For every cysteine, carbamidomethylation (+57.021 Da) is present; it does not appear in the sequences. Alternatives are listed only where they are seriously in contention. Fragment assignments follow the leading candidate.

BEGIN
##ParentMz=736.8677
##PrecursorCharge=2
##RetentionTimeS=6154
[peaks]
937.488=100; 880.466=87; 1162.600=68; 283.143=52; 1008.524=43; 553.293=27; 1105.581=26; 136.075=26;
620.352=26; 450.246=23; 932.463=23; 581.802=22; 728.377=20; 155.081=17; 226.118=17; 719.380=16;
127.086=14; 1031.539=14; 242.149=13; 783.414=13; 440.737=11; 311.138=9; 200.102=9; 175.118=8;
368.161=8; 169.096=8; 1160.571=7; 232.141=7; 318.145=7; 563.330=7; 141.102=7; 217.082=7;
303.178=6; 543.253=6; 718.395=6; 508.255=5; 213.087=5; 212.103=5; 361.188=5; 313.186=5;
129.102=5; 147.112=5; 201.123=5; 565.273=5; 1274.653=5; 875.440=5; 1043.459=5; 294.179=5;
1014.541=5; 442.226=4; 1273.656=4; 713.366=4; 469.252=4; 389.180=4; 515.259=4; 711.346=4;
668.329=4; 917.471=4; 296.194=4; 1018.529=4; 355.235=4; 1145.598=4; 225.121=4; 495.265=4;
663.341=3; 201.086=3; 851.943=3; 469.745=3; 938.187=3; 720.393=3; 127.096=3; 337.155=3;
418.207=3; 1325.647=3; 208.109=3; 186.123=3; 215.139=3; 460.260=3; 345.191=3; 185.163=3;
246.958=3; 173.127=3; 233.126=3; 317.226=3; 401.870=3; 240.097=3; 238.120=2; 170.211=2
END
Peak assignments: 127.086 int GP-CO, 136.075 immonium Y, 141.102 int PA-CO, 155.081 int GP, 169.096 int PA, 175.118 y1, 226.118 int GPA, 232.141 y2, 283.143 a2, 303.178 y3, 311.138 b2, 318.145 int YGP, 368.161 b3, 389.180 int YGPA, 440.737 y8 2+, 450.246 y4, 469.252 y9 2+, 543.253 int PAGPYG, 553.293 y11 2+, 563.330 y5, 581.802 y12 2+, 620.352 y6, 663.341 y13 2+, 783.414 y7, 880.466 y8, 937.488 y9, 1008.524 y10, 1105.581 y11, 1162.600 y12
Leading candidate: FYGPAGPYGIFAGR [firm, 99%]
Modified residues: none | Precursor mass error: -2.7 ppm | Explained intensity: 69% | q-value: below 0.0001 | From protein: Membrane-associated progesterone receptor component 2 (PGRMC2, O15173) | Organism: Homo sapiens | Observed mass: 1471.721 Da | Residues whose order the peaks leave open: none

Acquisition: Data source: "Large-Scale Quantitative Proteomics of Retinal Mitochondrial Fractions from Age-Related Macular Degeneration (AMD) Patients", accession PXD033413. Source species: Homo sapiens. Experimental condition: material: retinal pigment epithelium, organelle-enriched fraction; clinical group: early AMD (Minnesota Grading System stage 2). The protein sample was treated with trypsin for digestion. Measurements were performed with Orbitrap Fusion Lumos as the instrument.